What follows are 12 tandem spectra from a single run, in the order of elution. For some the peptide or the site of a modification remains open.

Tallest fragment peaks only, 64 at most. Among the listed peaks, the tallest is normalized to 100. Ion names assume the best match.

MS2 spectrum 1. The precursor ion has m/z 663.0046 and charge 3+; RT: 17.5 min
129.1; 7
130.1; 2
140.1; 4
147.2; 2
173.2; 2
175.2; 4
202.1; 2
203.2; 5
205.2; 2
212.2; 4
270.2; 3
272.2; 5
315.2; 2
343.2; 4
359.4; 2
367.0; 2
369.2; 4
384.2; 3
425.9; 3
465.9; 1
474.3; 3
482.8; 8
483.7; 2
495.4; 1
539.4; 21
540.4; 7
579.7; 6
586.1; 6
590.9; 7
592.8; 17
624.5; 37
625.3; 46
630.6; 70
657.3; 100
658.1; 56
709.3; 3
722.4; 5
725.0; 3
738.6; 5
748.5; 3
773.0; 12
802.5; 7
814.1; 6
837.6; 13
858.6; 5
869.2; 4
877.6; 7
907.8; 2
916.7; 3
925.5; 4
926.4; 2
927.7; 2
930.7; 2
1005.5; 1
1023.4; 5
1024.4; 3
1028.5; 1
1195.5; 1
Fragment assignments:
- y1 +R, 175.2
- y2 +P, 272.2
- y3 +A, 343.2
- y5 +PV, 539.4
- y5 2+, 270.2
- y9, 1023.4
- y13 2+, 738.6
- y14 2+ +K, 802.5
- y16 3+ +GD, 592.8
- b2 +NP, 212.2
- b4 +GD, 384.2
- b7 2+ +KKP, 369.2
- b9 2+ +VK, 482.8
- b11 2+ +SE, 590.9
- b14 2+ +TS(ph)P, 773.0
- y9-H3PO4, 925.5
- b15-H2O 2+, 814.1
- y17 3+ or y12-H3PO4 2+, 625.3
- precursor-H3PO4 3+, 630.6
- precursor-H2O 3+, 657.3
- y5 isotope, 540.4
- y9-H3PO4 isotope, 926.4
- y9 isotope, 1024.4
Candidates:
1. NPGDKKPVKSETS(ph)PVAPR (confidence 0.85)
2. NPGDKKPVKSET(ph)SPVAPR (confidence 0.15)
Same sequence; the site is what is uncertain.
Mods: phosphorylation on S13
Calculated monoisotopic mass: 1985.9936 Da
Mass error: -0.8 ppm
Order taken from the database: N1-P2, G3-D4, K6-P7, V8-K9, S10-E11, T12-S13

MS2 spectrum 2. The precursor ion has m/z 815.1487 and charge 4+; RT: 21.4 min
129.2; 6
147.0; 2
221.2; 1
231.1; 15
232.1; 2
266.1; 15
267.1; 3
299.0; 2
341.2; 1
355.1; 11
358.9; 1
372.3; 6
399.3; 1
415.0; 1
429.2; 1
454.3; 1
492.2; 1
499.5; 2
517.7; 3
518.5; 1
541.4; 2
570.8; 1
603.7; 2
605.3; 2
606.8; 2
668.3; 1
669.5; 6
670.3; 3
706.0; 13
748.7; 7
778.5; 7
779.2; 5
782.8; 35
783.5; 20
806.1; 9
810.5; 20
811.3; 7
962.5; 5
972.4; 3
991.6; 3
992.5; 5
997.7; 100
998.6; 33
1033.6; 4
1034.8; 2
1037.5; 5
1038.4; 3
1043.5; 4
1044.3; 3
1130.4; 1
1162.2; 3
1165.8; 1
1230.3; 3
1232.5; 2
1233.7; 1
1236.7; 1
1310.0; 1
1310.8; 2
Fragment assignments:
- y3 +PQK, 372.3
- y6 +PSL, 669.5
- y9 +AEK, 997.7
- y28 3+, 1043.5
- b2 +KH, 266.1
- b22 2+, 1230.3
- y1-H2O, 129.2
- b6 2+ or y3-NH3, 355.1
- precursor-H2O 4+, 810.5
- y6 isotope, 670.3
- y9 isotope, 998.6
Candidates:
1. KHPESEFDRAHHHGGYGSTQAEKPSLPQK with an M+2 precursor (confidence 0.90)
Mods: none
Calculated monoisotopic mass: 3254.5606 Da
Order taken from the database: P3-Q20, A21-E22, P24-L26, P27-K29

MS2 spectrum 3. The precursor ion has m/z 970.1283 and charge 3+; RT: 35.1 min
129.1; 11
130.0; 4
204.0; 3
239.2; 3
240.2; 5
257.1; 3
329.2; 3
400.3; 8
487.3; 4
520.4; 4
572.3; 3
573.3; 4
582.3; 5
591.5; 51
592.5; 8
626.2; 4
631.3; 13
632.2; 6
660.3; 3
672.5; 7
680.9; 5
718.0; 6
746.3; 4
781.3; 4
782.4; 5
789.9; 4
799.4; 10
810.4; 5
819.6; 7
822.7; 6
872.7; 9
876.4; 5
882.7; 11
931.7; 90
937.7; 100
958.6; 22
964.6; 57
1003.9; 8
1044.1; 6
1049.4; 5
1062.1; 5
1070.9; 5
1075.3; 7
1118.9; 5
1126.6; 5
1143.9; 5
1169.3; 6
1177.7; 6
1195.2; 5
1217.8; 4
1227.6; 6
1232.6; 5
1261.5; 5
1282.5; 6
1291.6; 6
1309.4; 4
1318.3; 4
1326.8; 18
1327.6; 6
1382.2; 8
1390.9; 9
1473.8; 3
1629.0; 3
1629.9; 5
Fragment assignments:
- y3 +PRK, 400.3
- y4 +S, 487.3
- y7 +PQS, 799.4
- y11, 1261.5
- y11 2+, 631.3
- y16 2+, 882.7
- y20 2+, 1062.1
- y22 2+ +TI, 1169.3
- y25 2+ +AED, 1326.8
- y26 2+ +Q, 1390.9
- b2 +KQ, 257.1
- b5 +AED, 572.3
- b11 2+, 573.3
- b12 +S, 1232.6
- b13 2+ +Q, 680.9
- b14 +L, 1473.8
- b17 2+ +SSP, 872.7
- y7-NH3, 782.4
- y9-H2O, 1049.4
- y11-H3PO4 2+, 582.3
- y15-H3PO4 2+, 789.9
- y23-H3PO4 2+, 1177.7
- b2-H2O, 239.2
- b2-NH3, 240.2
- y1-H2O or b2 2+, 129.1
- precursor-H3PO4 3+, 937.7
- precursor-H2O 3+, 964.6
Candidates:
1. KQAEDTISNASSQLSSPPTS(ph)PQSSPRK (confidence 0.75)
2. KQAEDTISNASSQLSSPPT(ph)SPQSSPRK (confidence 0.10)
Same sequence; the site is what is uncertain.

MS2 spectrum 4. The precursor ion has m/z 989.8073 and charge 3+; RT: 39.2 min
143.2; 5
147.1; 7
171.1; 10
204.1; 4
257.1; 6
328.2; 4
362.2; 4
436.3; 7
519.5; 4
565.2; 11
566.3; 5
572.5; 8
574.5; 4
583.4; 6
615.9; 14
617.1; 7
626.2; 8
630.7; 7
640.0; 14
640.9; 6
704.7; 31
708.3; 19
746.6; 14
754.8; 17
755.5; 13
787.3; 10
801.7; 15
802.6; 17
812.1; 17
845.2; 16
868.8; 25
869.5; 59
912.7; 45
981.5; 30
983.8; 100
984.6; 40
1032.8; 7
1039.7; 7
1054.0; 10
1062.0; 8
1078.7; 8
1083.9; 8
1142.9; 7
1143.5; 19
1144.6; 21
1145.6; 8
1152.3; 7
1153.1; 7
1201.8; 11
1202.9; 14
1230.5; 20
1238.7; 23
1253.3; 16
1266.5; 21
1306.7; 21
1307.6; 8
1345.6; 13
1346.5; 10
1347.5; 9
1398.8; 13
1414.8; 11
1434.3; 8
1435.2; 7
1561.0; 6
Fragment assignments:
- y1 +K, 147.1
- y3 +WC, 436.3
- y4 +E, 565.2
- y10, 1143.5
- y10 2+, 572.5
- y11 +S, 1230.5
- y11 2+, 615.9
- y12 +D, 1345.6
- y15 2+ +ETL, 845.2
- y19 2+, 1062.0
- y19 3+, 708.3
- y27 2+, 1398.8
- y28 2+ +A, 1434.3
- b2 +VA, 171.1
- b11, 981.5
- b14 2+ +PSI, 640.0
- b15 2+ +E, 704.7
- b16 2+ +T, 754.8
- b18 2+ +LD, 868.8
- b19 2+ +S, 912.7
- b24 2+, 1152.3
- b25 2+ +V, 1201.8
- b25 3+, 801.7
- b26 2+ +E, 1266.5
- y18-H2O 2+, 984.6
- b17-H2O 2+, 802.6
- a5, 328.2
- precursor-H2O 3+, 983.8
- y4 isotope, 566.3
- y12 isotope, 1346.5
Candidates:
1. VAGGASASSRHPSIETLDSPTGSHVEWCK with an M+1 precursor (confidence 0.99)
Mods: none
Calculated monoisotopic mass: 2965.3988 Da
Order taken from the database: G3-R10, P12-I14, P20-H24, W27-C28

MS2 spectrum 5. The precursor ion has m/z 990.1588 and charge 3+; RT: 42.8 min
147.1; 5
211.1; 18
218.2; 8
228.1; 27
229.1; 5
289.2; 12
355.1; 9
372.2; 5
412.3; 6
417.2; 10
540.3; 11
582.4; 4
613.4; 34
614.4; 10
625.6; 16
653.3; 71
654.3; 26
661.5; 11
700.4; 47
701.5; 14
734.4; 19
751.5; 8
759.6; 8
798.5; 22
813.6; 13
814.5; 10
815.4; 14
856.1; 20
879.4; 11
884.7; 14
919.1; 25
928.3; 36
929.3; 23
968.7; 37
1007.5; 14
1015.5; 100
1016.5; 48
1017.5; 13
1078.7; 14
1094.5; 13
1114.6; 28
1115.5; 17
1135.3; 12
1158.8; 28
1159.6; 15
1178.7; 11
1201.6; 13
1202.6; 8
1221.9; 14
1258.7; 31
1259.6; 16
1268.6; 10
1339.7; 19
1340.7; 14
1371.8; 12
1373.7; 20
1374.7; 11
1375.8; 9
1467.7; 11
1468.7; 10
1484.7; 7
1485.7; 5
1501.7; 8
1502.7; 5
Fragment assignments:
- y1 +K, 147.1
- y2 +A, 218.2
- y3 +A, 289.2
- y4 +Q, 417.2
- y6 +PV, 613.4
- y7 +S, 700.4
- y8 +I, 813.6
- y10 +SD, 1015.5
- y11 +V, 1114.6
- y12 +S, 1201.6
- y13 +G, 1258.7
- y14 +N(deam), 1373.7
- y15 +Q, 1501.7
- y15 2+, 751.5
- y16 2+ +Q, 815.4
- y23 2+, 1158.8
- b2 +AR, 228.1
- b4 +PS, 412.3
- b5 +Q, 540.3
- b6 +L, 653.3
- b8 +PE, 879.4
- b9 +Q, 1007.5
- b10 +S, 1094.5
- b12 +SS, 1268.6
- b13 +A, 1339.7
- b14 +Q, 1467.7
- b14 2+, 734.4
- b15 2+ +Q, 798.5
- b16 2+ +N(deam), 856.1
- b17 2+ +G, 884.7
- b18 2+ +S, 928.3
- b21 2+ +VSD, 1078.7
- b22 2+ +I, 1135.3
- b23 2+ +S, 1178.7
- y15-NH3, 1484.7
- b2-NH3, 211.1
- b11-H2O 2+, 582.4
- b18-H2O 2+, 919.1
- b19-H2O 2+, 968.7
- y6 isotope, 614.4
- b6 isotope, 654.3
- y7 isotope, 701.5
- y10 isotope, 1016.5
- y11 isotope, 1115.5
- y12 isotope, 1202.6
- y13 isotope, 1259.6
- y14 isotope, 1374.7
- b14 isotope, 1468.7
- y15-NH3 isotope, 1485.7
- y15 isotope, 1502.7
Candidates:
1. ARPSQLPEQSSSAQQN(deam)GSVSDISPVQAAK (confidence 0.98)
Mods: deamidation on N16
Calculated monoisotopic mass: 2967.4534 Da
Mass error: +0.4 ppm
Order taken from the database: A1-R2, P3-S4, P7-E8, S20-D21, P24-V25

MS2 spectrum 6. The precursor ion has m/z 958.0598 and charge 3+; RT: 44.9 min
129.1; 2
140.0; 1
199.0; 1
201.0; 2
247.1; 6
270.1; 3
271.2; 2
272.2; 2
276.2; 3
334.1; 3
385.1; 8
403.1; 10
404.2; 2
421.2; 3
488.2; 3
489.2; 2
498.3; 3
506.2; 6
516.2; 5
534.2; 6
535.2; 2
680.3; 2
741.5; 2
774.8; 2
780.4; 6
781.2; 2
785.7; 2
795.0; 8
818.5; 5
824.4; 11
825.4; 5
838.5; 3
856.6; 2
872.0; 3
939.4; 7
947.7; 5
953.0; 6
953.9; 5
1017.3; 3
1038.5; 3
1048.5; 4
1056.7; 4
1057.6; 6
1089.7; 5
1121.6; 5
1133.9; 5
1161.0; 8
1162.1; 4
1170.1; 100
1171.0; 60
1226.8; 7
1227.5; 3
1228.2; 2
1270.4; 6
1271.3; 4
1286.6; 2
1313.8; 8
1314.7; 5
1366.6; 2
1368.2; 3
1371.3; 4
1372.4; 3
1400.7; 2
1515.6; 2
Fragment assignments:
- y2 +TR, 276.2
- y6, 680.3
- y8 +GS, 824.4
- y9 +N(deam), 939.4
- y10 +V, 1038.5
- y13 +KEA, 1366.6
- y20 2+, 1121.6
- y21 2+ +P, 1170.1
- y22 2+ +L, 1226.8
- y24 2+ +SS, 1313.8
- y25 2+ +D, 1371.3
- b2 +MD, 247.1
- b3 +S, 334.1
- b4 +S, 421.2
- b5 +L, 534.2
- y21-H2O 2+, 1161.0
- b4-H2O, 403.1
- b5-H2O, 516.2
- a5, 506.2
- b4-H2O isotope, 404.2
- b5 isotope, 535.2
- y8 isotope, 825.4
Candidates:
1. MDSSLPEEEEDEDKEAVN(deam)GSGSMETR (confidence 0.95)
Mods: deamidation on N18
Calculated monoisotopic mass: 2871.1546 Da
Mass error: +1.0 ppm
Order taken from the database: E7-D13, K14-A16, G19-S20, G21-E24, T25-R26

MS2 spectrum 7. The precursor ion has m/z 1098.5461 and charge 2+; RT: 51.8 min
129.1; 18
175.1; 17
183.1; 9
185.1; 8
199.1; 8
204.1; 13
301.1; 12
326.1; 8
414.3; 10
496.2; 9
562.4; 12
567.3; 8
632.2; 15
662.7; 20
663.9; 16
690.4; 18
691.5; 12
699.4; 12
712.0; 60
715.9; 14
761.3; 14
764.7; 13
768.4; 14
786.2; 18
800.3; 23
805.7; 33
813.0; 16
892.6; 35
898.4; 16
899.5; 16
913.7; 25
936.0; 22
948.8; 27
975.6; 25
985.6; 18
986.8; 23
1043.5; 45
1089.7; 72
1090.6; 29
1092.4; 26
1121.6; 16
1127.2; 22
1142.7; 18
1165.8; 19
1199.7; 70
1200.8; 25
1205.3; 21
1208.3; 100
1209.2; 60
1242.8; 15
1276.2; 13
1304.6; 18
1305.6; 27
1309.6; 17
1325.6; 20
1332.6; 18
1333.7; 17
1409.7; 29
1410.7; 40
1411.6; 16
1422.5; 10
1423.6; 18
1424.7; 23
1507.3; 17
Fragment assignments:
- y1 +R, 175.1
- y5, 562.4
- y7 +GA, 690.4
- y8 +A, 761.3
- y9 +H, 898.4
- y11 +ML, 1142.7
- y14 +PGL, 1409.7
- b2 +SP, 185.1
- b7, 699.4
- b8 +S, 786.2
- b8-H2O, 768.4
Candidates:
1. SPLDSQASPGLMLHAGAATSQR with an M+1 precursor (confidence 0.85)
Mods: none
Calculated monoisotopic mass: 2194.0801 Da
Order taken from the database: S1-P2, L3-A7, P9-L11, M12-L13, G16-A17, A18-Q21

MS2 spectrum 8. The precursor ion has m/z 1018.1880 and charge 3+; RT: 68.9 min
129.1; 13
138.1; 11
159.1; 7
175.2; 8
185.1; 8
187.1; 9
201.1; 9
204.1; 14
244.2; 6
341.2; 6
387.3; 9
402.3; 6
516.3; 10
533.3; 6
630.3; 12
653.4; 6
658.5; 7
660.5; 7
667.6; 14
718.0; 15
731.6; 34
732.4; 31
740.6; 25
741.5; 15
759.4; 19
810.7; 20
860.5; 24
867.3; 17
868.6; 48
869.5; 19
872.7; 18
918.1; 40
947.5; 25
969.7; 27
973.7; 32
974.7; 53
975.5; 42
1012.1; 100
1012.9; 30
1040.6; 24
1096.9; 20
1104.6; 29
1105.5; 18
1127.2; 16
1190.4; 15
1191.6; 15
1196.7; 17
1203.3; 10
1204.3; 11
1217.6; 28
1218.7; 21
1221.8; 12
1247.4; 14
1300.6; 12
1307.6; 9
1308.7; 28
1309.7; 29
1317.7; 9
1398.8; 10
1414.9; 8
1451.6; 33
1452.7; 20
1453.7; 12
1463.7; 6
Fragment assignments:
- y5, 658.5
- y6 +T, 759.4
- y7 +T, 860.5
- y8 +L, 973.7
- y9 +M, 1104.6
- y10 +I, 1217.6
- b6, 660.5
- b9 +ASQ(deam), 947.5
- b13, 1463.7
- b16 2+ +GTD, 868.6
- b18 2+ +VI, 974.7
- b19 2+ +M, 1040.6
- b20 2+ +L, 1096.9
- b26 3+, 969.7
- y12-NH3, 1414.9
- b12-NH3, 1317.7
- precursor-H2O 3+, 1012.1
- y9 isotope, 1105.5
- y10 isotope, 1218.7
Candidates:
1. RVGYLAASQ(deam)CFHEGTDVIMLTTNQIRK (confidence 0.55)
2. RVGYLAASQCFHEGTDVIMLTTNQIRK with an M+1 precursor (confidence 0.35)
Deamidation and a 13C precursor both add about 1 Da.

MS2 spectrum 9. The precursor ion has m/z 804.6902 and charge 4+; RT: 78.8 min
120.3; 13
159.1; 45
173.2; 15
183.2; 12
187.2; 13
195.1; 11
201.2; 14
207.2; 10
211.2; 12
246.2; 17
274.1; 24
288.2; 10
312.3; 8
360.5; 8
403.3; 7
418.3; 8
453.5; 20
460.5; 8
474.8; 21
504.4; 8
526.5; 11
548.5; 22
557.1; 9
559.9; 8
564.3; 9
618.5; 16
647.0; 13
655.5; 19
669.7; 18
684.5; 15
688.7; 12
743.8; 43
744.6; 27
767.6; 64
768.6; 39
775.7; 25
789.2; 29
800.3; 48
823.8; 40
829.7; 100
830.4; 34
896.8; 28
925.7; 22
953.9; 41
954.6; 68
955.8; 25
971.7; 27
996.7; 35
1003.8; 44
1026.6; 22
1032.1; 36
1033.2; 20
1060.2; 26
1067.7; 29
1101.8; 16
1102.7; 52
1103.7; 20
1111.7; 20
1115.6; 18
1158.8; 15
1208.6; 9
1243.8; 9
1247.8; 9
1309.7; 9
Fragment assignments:
- y4, 460.5
- y10 2+, 564.3
- y14 2+, 775.7
- y16 2+ +DK, 896.8
- y17 2+ +G, 925.7
- y18 2+ +G, 953.9
- y19 2+ +V, 1003.8
- y19 3+, 669.7
- y20 2+ +L, 1060.2
- y23 2+ +DLF, 1247.8
- y30 3+, 1026.6
- b2 +HG, 195.1
- b9 2+, 418.3
- b10 2+ +L, 474.8
- b11 2+ +F, 548.5
- b12 +L, 1208.6
- imm. F, 120.3
Candidates:
1. HGINGAAVDLFLVGGDKPLVLHQDSSILATR with an M+2 precursor (confidence 0.95)
Mods: none
Calculated monoisotopic mass: 3212.7306 Da
Order taken from the database: I3-V8, D16-K17, P18-L21, H22-I27, L28-R31

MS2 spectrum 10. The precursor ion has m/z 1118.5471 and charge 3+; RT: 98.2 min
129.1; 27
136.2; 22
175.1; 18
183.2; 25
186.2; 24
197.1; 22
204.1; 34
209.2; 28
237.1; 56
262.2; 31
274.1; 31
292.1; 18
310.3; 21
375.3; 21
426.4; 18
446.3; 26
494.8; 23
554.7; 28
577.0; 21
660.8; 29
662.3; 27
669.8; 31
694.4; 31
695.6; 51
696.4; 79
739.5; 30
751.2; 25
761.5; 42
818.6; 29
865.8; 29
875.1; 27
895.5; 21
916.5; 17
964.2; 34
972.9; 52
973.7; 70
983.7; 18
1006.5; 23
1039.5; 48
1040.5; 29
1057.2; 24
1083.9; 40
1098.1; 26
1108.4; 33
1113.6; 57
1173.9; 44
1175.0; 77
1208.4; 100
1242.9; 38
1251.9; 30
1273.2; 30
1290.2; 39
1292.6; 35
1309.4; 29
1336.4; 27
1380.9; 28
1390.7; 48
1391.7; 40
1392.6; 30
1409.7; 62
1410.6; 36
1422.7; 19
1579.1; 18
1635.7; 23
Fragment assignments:
- y1 +R, 175.1
- y2 +S, 262.2
- y3 +L, 375.3
- y4 +A, 446.3
- y6 +TF, 694.4
- y9 +PTF, 1039.5
- y12 +PSS(ph), 1390.7
- y13 2+ +S, 739.5
- y15 +GT, 1635.7
- y15 2+, 818.6
- y16 2+ +L, 875.1
- y18 2+ +PV, 972.9
- y22 2+, 1175.0
- b2 +HV, 237.1
- b7, 662.3
- b8 +V, 761.5
- b11 +SSA, 1006.5
- b14 2+ +MNS, 669.8
- b15 +A, 1409.7
- y12-H3PO4, 1292.6
- y28-H2O 2+, 1422.7
- b26-H3PO4 2+, 1208.4
- a2, 209.2
- y9 isotope, 1040.5
- y12 isotope, 1391.7
- b15 isotope, 1410.6
Candidates:
1. HVPASAVVSSAMNSAPVLGTSPSS(ph)PTFTFALSR (confidence 0.90)
Mods: phosphorylation on S24
Calculated monoisotopic mass: 3352.6163 Da
Mass error: +0.9 ppm
Order taken from the database: H1-V2, P3-V7, S9-A11, M12-S14, P16-V17, G19-T20, P22-S24, P25-F27, T28-F29

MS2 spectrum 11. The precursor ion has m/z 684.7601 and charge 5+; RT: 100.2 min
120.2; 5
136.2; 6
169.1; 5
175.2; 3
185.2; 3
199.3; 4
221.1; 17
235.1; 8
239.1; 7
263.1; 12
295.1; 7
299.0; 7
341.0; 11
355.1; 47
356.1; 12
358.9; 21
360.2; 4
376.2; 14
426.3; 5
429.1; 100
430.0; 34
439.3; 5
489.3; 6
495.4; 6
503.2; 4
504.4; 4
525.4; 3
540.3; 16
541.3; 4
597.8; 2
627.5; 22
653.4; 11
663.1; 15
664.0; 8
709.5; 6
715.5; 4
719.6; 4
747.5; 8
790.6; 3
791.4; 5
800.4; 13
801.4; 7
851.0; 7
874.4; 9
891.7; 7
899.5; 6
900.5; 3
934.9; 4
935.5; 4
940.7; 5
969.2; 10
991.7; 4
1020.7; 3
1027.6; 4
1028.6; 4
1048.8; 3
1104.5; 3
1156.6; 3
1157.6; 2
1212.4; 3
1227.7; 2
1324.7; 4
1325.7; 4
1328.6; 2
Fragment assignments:
- y1 +R, 175.2
- y3 +TY, 439.3
- y4 +T, 540.3
- y5 +L, 653.4
- y6 +F, 800.4
- y9 +GAV, 1027.6
- y10 +E, 1156.6
- y11 +A, 1227.7
- y12 +P, 1324.7
- y12 2+, 663.1
- b2 +VY, 263.1
- b3 +L, 376.2
- b4 +L, 489.3
- b12, 1328.6
- b20 2+, 934.9
- b21 2+ +L, 991.7
- a2, 235.1
- imm. Y, 136.2
- y4 isotope, 541.3
- y6 isotope, 801.4
- y10 isotope, 1157.6
- y12 isotope, 1325.7
Candidates:
1. VYLLPDGREEGVGGSGGGPALLPAEGAVFLTTYR with an M+1 precursor (confidence 0.99)
Mods: none
Calculated monoisotopic mass: 3417.7569 Da
Order taken from the database: V1-Y2, P5-V12, G13-A20, G26-V28, T32-Y33

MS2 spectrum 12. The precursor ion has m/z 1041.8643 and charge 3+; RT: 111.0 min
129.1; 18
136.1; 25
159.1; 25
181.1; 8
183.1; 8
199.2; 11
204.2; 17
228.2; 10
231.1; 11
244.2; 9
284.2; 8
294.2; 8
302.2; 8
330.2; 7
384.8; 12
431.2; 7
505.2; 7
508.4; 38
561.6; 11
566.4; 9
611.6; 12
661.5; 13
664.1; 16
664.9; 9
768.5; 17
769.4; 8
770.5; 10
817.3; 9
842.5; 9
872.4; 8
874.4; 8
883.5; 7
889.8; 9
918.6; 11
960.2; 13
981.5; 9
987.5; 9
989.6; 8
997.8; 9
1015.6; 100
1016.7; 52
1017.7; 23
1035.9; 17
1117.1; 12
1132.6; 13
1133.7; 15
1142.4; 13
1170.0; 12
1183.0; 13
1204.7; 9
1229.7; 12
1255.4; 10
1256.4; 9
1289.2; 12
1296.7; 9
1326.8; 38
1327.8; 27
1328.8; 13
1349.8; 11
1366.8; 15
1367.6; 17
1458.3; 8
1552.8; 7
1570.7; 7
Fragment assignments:
- y8, 918.6
- y9 +P, 1015.6
- y9 2+, 508.4
- y11 +TL, 1229.7
- y12 +P, 1326.8
- y12 2+, 664.1
- y14 +DE, 1570.7
- b2 +TE, 231.1
- b3 +V, 330.2
- b7, 817.3
- b10 +SLD, 1132.6
- b12 +YA, 1366.8
- b17 2+, 997.8
- y1-H2O, 129.1
- y2-H2O, 228.2
- a3, 302.2
- a9 or b17-NH3 2+, 989.6
- precursor-H2O 3+, 1035.9
- imm. Y, 136.1
- imm. W, 159.1
- y9 isotope, 1016.7
- y12 isotope, 1327.8
Candidates:
1. TEVKPMMSLDYAWDEPTLPPFITLTVK with an M+1 precursor (confidence 0.99)
Mods: none
Calculated monoisotopic mass: 3121.5756 Da
Order taken from the database: T1-E2, K4-M7, S8-D10, Y11-A12, D14-E15, P20-K27

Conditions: The material is from Mus musculus. Proteins were proteolysed with trypsin. Acquisition: HCD on Orbitrap Fusion. Fragments were measured at unit resolution, so match them within 0.5 m/z.